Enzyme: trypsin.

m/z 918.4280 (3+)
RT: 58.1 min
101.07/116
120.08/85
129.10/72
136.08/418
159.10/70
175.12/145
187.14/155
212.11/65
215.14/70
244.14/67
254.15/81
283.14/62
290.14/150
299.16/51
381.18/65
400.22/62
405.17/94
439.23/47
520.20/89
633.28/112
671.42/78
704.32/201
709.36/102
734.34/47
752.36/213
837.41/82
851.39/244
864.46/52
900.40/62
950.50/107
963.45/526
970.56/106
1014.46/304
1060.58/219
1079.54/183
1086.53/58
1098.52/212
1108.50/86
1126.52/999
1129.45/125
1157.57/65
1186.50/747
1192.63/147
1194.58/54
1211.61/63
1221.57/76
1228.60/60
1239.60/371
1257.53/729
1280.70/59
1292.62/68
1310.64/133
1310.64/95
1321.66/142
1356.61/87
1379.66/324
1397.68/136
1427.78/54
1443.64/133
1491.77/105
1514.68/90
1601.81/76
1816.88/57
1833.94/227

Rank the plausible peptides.
* SLTHPSEPNYLASVAGDYFALDDDR [high]

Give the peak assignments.
* 175.12 = y1
* 290.14 = y2
* 405.17 = y3
* 520.20 = y4
* 633.28 = y5
* 704.32 = y6
* 851.39 = y7
* 1014.46 = y8
* 1186.50 = y10
* 1257.53 = y11
* 1356.61 = y12
* 1443.64 = y13
* 1514.68 = y14
* 439.23 = b4
* 752.36 = b7
* 963.45 = b9
* 1126.52 = b10
* 1239.60 = b11
* 1310.64 = b12
* 1397.68 = b13
* 734.34 = b7-H2O
* 1108.50 = b10-H2O
* 1292.62 = b12-H2O
* 1379.66 = b13-H2O
* 1098.52 = a10
* 1211.61 = a11
* 215.14 = internal-LT
* 120.08 = imm. F
* 136.08 = imm. Y

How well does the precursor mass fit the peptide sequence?
Compared with the calculated m/z (918.4278), the error amounts to +0.2 ppm.

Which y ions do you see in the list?
y1, y2, y3, y4, y5, y6, y7, y8, y10, y11, y12, y13 and y14.

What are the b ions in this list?
b4, b7, b9, b10, b11, b12 and b13.